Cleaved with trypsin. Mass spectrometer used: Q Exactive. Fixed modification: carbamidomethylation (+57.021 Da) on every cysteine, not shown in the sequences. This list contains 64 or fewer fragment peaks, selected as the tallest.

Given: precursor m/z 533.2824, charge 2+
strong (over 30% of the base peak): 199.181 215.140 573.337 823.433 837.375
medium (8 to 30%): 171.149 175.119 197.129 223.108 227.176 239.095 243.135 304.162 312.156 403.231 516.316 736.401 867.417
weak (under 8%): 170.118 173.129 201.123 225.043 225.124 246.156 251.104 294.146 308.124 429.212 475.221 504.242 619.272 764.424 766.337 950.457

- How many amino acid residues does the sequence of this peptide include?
  Its length is 9 residues.

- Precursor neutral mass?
  1064.550 Da, found by subtracting 1.00728 from the m/z and multiplying the difference by 2.

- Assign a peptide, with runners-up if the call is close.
  EISYGLVER
Reliability: high, 99%

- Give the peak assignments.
  int IS-CO 173.129 | y1 175.119 | int IS 201.123 | a2 215.140 | int SY-CO 223.108 | b2-H2O 225.124 | b2 243.135 | int SY 251.104 | y2 304.162 | int SYG 308.124 | b3-H2O 312.156 | y3 403.231 | b4-H2O 475.221 | y4 516.316 | y5 573.337 | y6 736.401 | y7 823.433

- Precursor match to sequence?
  We calculate m/z 533.2824, so the error is 0.0 ppm.

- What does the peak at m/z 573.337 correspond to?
  The ion y5 gives the peak at m/z 573.337; it corresponds to the last 5 residues (GLVER), charge 1+.